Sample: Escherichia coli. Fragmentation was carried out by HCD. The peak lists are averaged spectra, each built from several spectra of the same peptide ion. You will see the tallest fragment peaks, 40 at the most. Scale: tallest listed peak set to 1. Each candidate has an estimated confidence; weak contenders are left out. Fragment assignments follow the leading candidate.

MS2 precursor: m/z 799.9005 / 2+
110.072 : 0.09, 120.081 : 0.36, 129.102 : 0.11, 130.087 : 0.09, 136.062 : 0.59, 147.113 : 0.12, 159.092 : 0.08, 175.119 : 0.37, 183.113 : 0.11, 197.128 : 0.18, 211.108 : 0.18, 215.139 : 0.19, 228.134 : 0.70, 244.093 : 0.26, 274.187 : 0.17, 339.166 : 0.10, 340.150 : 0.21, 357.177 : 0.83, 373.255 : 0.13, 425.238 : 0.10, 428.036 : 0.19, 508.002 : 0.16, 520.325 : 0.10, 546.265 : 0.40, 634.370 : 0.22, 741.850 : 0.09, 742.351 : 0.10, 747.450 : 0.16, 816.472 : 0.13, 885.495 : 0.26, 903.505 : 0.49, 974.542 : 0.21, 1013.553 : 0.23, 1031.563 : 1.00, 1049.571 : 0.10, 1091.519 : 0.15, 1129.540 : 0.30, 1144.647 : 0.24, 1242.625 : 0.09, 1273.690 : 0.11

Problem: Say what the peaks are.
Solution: y1 = 175.119; y2 = 274.187; y3 = 373.255; y4 = 520.325; y5 = 634.370; y6 = 747.450; y10 = 1129.540; y11 = 1242.625; b2 = 228.134; b3 = 357.177; y7-98 = 816.472; y8-98 = 903.505; y9-98 = 974.542; y10-98 = 1031.563; y11-98 = 1144.647; y12-98 = 1273.690; b2-17 = 211.108; b3-18 = 339.166; b3-17 = 340.150; int NE = 244.093; immonium F = 120.081

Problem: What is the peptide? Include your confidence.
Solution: LNELGASS(+79.97)INFVVR (confidence 0.95)

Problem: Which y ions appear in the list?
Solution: y1, y2, y3, y4, y5, y6, y10 and y11.

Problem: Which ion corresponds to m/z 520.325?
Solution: The signal at m/z 520.325 corresponds to y4, namely the last 4 residues (FVVR), charge 1+.

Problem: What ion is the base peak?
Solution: m/z 1031.563 is assigned as y10-98, that is, the last 10 residues (GASSINFVVR), charge 1+ after loss of phosphoric acid.